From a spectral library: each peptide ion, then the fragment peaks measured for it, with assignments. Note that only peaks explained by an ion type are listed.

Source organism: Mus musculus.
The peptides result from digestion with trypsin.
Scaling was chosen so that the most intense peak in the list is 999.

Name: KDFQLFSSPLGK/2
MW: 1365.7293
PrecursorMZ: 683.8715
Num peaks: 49
101.107 91 a1
120.081 427 imm(F)
129.102 759 y1-H2O
130.086 143 y1-NH3
147.113 316 y1
183.149 106 int(PL-CO)
186.123 120 y2-H2O
187.107 38 y2-NH3
204.134 999 y2
211.144 76 int(PL)
226.118 232 b2-H2O
227.103 93 b2-NH3
235.108 34 int(FS)
242.150 99 int(QL)
244.129 328 b2
268.165 69 int(PLG)
276.134 101 int(FQ)
317.218 123 y3
373.187 65 b3-H2O
389.218 64 int(FQL)
391.159 38 int(DFQ)
391.200 205 b3
396.263 60 y4-H2O
414.271 814 y4
468.234 74 b8-H2O²⁺
501.241 38 b4-H2O
501.302 248 y5
502.232 218 b4-NH3
504.247 78 int(DFQL)
519.255 99 b4
553.299 57 y10-H2O²⁺
588.335 396 y6
604.344 120 a5
615.319 138 b5-NH3
632.338 277 b5
674.868 184 prec-H2O²⁺
675.363 238 prec-NH3²⁺
735.403 642 y7
779.403 112 b6
848.491 553 y8
935.463 178 b8-H2O
953.470 354 b8
959.509 108 y9-NH3
976.544 238 y9
1032.521 83 b9-H2O
1050.528 60 b9
1123.612 303 y10
1163.606 213 b10
1238.640 475 y11
Posterior probability: 0.99

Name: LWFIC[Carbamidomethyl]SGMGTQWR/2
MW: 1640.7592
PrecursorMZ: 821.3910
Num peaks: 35
120.081 151 imm(F)
133.043 42 imm(C(cam))
159.092 101 imm(W)
175.120 69 y1
233.166 162 int(FI-CO)
246.129 13 int(IC[Carbamidomethyl]-CO)
248.070 12 int(C[Carbamidomethyl]S)
261.160 59 int(FI)
272.177 424 a2
274.123 34 int(IC[Carbamidomethyl])
300.172 999 b2
306.161 61 int(WF-CO)
334.156 76 int(WF)
344.172 25 y2-NH3
361.200 42 y2
421.194 52 int(FIC[Carbamidomethyl])
447.241 312 b3
489.259 38 y3
541.730 23 y9²⁺
560.325 26 b4
590.306 25 y4
598.275 20 y10²⁺
607.273 18 int(WFIC[Carbamidomethyl])
647.329 148 y5
778.366 64 y6
835.390 242 y7
922.423 430 y8
1064.447 40 y9-H2O
1065.432 41 y9-NH3
1082.455 990 y9
1178.516 19 y10-NH3
1195.539 563 y10
1324.608 20 y11-H2O
1342.608 737 y11
1528.677 25 y12
Posterior probability: 0.90

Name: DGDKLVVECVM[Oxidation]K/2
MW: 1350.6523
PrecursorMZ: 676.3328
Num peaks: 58
102.055 30 imm(E)
129.102 999 y1-H2O
130.087 93 y1-NH3
145.061 27 a2
147.113 205 y1
173.056 59 b2
213.160 17 int(LV)
229.119 15 int(VE)
230.150 141 y2-CH4SO
244.129 158 int(DK)
247.112 23 int(VM[Oxidation])
276.138 32 y2-H2O
288.082 88 b3
294.149 395 y2
301.151 33 int(GDK)
329.219 45 y3-CH4SO
332.130 25 int(VEC)
350.121 15 int(CVM[Oxidation])
393.215 70 y3
398.169 123 b4-H2O
403.204 24 y7-H2O²⁺
414.235 55 int(GDKL)
416.178 214 b4
428.725 43 b8²⁺
431.196 55 int(VVEC)
432.229 54 y4-CH4SO
456.283 18 int(DKLV)
479.164 22 int(ECVM[Oxidation])
480.231 58 b9²⁺
496.226 128 y4
500.796 56 y9-CH4SO²⁺
511.250 158 b5-H2O
529.262 453 b5
532.794 89 y9²⁺
561.272 78 y5-CH4SO
586.825 105 y11-CH4SO²⁺
600.333 86 a6
610.316 33 b6-H2O
618.820 137 y11²⁺
625.271 162 y5
628.330 321 b6
644.335 750 prec-CH4SO²⁺
660.339 210 y6-CH4SO
667.331 54 prec-H2O²⁺
667.825 64 prec-NH3²⁺
699.404 35 a7
724.338 380 y6
727.401 133 b7
759.408 300 y7-CH4SO
823.405 434 y7
856.437 96 b8
872.493 224 y8-CH4SO
936.490 329 y8
959.448 137 b9
1030.527 16 a10
1058.531 92 b10
1179.614 16 y10
1205.544 40 b11
Posterior probability: 0.99